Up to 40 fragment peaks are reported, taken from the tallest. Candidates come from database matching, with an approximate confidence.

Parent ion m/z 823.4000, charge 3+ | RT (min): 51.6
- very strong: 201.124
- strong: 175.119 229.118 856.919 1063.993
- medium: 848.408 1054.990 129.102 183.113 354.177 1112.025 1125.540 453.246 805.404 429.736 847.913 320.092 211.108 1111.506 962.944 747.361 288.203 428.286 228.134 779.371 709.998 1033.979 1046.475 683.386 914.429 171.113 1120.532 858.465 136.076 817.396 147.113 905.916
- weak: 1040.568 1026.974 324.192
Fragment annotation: y1 +R at 175.119; y6 at 858.465; y6++ at 429.736; y13++ at 856.919; y14++ +D at 914.429; y18++ at 1063.993; y19++ +L at 1120.532; y19+++ at 747.361; b2 +EV at 229.118; y13-H2O++ at 847.913; y13-NH3++ at 848.408; y14-NH3++ at 905.916; y15-NH3++ at 962.944; y17-NH3++ at 1026.974; y18-H2O++ at 1054.990; y19-NH3++ at 1112.025; b2-H2O at 211.108; b3-H2O at 324.192; a2 at 201.124; precursor-H2O+++ at 817.396; internal-LG at 171.113; internal-LGG at 228.134; Y immonium at 136.076
Likeliest peptide: EVLGGANDGC[Carbamidomethyl]LYVFDREQNRR (fairly high, 90%)
PTMs: carbamidomethylation on C10
Molecular formula: C103H162N34O35S
Monoisotopic mass: 2467.1663 Da
Precursor error: +4.8 ppm
Intensity explained: 68%
Bonds covered: 6 of 20
Precursor neutral mass: 2467.178 Da
Order not fixed by the main ion series: E1-V2, G4-N7, G9-D15, R16-R20

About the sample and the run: organism=Homo sapiens. The sample: clinical group: histologically normal; time: fetal; material: liver; extract: basic reversed-phase peptide fractionation; method: basic reversed-phase fractionation, LTQ Orbitrap Elite; fraction: 05. The digest was prepared with trypsin. Acquired with HCD fragmentation.